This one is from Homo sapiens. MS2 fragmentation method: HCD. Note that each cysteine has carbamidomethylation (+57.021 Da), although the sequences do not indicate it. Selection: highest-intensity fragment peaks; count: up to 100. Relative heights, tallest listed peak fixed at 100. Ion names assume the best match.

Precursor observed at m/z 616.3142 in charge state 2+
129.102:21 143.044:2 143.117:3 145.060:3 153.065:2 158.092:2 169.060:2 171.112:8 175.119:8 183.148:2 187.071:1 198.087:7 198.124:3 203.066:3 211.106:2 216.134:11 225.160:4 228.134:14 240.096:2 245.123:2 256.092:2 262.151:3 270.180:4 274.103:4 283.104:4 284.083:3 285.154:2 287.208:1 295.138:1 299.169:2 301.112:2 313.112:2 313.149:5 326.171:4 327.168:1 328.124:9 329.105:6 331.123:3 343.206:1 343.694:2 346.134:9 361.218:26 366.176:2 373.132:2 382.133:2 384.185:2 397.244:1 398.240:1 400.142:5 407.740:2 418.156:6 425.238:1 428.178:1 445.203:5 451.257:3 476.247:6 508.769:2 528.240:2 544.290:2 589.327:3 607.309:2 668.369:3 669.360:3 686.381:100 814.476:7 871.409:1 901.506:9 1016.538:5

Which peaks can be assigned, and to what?
175.119	y1 +R
262.151	y2 +S
361.218	y3 +V
476.247	y4 +D
589.327	y5 +I
686.381	y6 +P
343.694	y6++
814.476	y7 +K
407.740	y7++
901.506	y8 +S
451.257	y8++
1016.538	y9 +D
508.769	y9++
544.290	y10++ +A
145.060	b2 +GS
331.123	b4 +AD
418.156	b5 +S
871.409	b9
158.092	y1-NH3
245.123	y2-NH3
343.206	y3-H2O
668.369	y6-H2O
669.360	y6-NH3
198.087	b3-H2O
313.112	b4-H2O
400.142	b5-H2O
528.240	b6-H2O
313.149	b7-H2O++
607.309	parent-H2O++
187.071	AD internal
198.124	SK-H2O internal
203.066	DS internal
216.134	SK internal
256.092	SAD-H2O internal
274.103	SAD internal
326.171	PID internal
425.238	PIDV internal

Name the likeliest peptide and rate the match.
GSADSKPIDVSR
Confidence: almost certain, 99%